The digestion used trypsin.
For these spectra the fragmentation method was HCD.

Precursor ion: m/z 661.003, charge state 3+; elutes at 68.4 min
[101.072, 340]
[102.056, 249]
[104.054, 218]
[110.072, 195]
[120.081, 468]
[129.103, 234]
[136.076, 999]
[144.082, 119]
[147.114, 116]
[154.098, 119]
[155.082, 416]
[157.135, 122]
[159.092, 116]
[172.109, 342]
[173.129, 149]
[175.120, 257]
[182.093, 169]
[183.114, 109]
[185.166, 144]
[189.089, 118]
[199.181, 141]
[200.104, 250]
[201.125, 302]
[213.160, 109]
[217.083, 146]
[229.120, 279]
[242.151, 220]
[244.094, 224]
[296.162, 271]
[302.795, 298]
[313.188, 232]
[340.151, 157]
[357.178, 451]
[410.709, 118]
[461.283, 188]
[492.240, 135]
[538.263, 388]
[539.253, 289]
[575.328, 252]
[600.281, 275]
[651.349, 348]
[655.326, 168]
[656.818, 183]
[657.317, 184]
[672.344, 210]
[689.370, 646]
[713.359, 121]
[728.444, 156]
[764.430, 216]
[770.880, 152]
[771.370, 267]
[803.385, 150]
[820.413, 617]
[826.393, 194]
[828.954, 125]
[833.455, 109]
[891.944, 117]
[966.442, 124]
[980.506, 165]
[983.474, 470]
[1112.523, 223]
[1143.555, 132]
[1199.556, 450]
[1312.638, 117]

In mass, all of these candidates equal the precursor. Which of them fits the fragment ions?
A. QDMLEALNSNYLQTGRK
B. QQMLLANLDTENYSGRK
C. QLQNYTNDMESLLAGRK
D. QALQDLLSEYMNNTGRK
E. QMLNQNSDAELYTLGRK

Best fit: D

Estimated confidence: near certain
Fragment matches: y1 = 147.114 | y4 = 461.283 | y5 = 575.328 | y6 = 689.370 | y7 = 820.413 | y7++ = 410.709 | y8 = 983.474 | y8++ = 492.240 | y9 = 1112.523 | y10 = 1199.556 | y10++ = 600.281 | y11 = 1312.638 | y11++ = 656.818 | y12++ = 713.359 | y13++ = 770.880 | b2 = 200.104 | b3 = 313.188 | y1-H2O = 129.103 | y6-NH3 = 672.344 | y7-NH3 = 803.385 | y8-NH3 = 966.442 | y14-NH3++ = 826.393 | b2-H2O = 182.093 | b3-NH3 = 296.162 | b5-H2O = 538.263 | b5-NH3 = 539.253 | b6-H2O = 651.349 | b7-H2O = 764.430 | b9-H2O = 980.506 | b10-H2O = 1143.555 | a1 = 101.072 | a2 = 172.109 | prec-NH3+++ = 655.326 | int. LS-CO = 173.129 | int. LS-H2O = 183.114 | int. SE-CO = 189.089 | int. LS = 201.125 | int. SE = 217.083 | int. DL = 229.120 | int. LQ = 242.151 | int. QD = 244.094 | int. LQD = 357.178 | immonium E = 102.056 | immonium M = 104.054 | immonium Y = 136.076 | y11++ iso1 = 657.317